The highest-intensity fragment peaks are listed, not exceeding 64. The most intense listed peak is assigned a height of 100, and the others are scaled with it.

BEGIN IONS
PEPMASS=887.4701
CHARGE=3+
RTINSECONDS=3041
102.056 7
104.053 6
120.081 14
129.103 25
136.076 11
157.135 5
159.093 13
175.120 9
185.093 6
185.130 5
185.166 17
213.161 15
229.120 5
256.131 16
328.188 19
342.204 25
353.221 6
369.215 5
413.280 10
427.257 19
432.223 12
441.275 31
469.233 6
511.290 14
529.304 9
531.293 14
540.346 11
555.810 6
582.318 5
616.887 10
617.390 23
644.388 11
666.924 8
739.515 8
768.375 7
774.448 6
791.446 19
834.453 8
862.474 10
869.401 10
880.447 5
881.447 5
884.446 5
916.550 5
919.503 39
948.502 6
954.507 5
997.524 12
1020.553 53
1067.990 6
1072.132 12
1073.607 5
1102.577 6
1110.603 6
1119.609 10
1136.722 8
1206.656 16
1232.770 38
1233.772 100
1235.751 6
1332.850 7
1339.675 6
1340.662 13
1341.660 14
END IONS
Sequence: IVSAGTPEEIIADSASVTGAFLVQER
P(correct): 99%
PTMs: none
Formula: C116H190N30O41
Monoisotopic mass: 2659.3705 Da
Intensity explained: 39%
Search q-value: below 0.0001
Protein match: UvrABC system protein A (uvrA, Q72AK5)
Location: 925-950
Organism: Nitratidesulfovibrio vulgaris
Annotated peaks:
m/z 1020.55: y(9)
m/z 919.50: y(8)
m/z 791.45: y(6)
m/z 427.26: EIIA internal
m/z 185.17: a(2)
m/z 256.13: GTP internal
m/z 1206.66: y(11)
m/z 213.16: b(2)
m/z 120.08: imm. F
m/z 531.29: y(4)
m/z 511.29: b(6)-H2O
m/z 997.52: b(10)
m/z 432.22: y(3)
m/z 1119.61: y(10)
m/z 862.47: y(7)
m/z 529.30: b(6)
m/z 175.12: y(1)
m/z 102.06: imm. E
m/z 353.22: b(4)-H2O
m/z 469.23: PEEI internal
m/z 1110.60: b(11)
m/z 582.32: PEEII internal
m/z 884.45: b(9)
Likely co-fragmented peptide: IDLVVPGPELPLVLGLK, 2+, precursor 886.55. Ions: b(2) 229.12, b(3) 342.20, b(4) 441.28, b(5) 540.35, y(7) 739.52, y(12) 1232.77

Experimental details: Species listed for the study: Nitratidesulfovibrio vulgaris str. Hildenborough and Methanococcus maripaludis S2. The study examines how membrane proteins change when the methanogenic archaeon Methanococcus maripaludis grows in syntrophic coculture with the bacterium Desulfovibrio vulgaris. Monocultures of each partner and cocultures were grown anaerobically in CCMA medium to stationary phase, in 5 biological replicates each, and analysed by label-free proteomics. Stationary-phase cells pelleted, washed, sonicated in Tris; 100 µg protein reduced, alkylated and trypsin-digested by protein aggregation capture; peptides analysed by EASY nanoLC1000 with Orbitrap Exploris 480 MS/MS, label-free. Recorded for this sample: material: whole cells; medium: CCMA medium, anaerobic, 37 °C; time: stationary phase. The peptides result from digestion with trypsin. Fragment spectra were generated by HCD and measured on Orbitrap Exploris 480.